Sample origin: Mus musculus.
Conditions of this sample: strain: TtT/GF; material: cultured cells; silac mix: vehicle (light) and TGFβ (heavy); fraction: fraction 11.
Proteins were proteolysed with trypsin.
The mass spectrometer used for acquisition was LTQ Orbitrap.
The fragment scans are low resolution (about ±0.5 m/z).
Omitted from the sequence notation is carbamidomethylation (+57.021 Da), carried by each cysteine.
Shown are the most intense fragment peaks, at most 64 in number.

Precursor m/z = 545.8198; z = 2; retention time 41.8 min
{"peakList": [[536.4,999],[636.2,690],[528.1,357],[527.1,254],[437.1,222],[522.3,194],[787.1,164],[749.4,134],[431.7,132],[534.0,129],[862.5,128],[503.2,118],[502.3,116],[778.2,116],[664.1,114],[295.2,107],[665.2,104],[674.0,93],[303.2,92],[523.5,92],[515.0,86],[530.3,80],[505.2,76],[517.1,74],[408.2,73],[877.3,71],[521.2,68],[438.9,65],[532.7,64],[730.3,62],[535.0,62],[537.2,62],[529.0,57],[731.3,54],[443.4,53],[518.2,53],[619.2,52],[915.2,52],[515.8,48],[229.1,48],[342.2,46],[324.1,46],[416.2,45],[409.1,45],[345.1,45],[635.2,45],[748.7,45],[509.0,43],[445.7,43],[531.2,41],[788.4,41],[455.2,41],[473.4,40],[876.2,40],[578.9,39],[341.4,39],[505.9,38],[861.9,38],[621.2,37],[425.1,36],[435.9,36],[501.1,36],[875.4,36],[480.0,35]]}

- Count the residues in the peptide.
  Residues: 9.

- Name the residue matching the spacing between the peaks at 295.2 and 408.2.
  The gap amounts to 113.0; the matching residue is leucine or isoleucine (L/I) at residue mass 113.1.

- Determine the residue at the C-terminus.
  Arginine, R.

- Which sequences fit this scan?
    EVLINNINR[+6.0201] | 99%

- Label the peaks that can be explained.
  - b2, 229.1
- y2, 295.2
- b3-H2O, 324.1
- b3, 342.2
- y3, 408.2
- y7++, 431.7
- b4, 455.2
- y4-NH3, 505.2
- y4, 522.3
- precursor-H2O++, 536.4
- y5, 636.2
- y6, 749.4
- y7, 862.5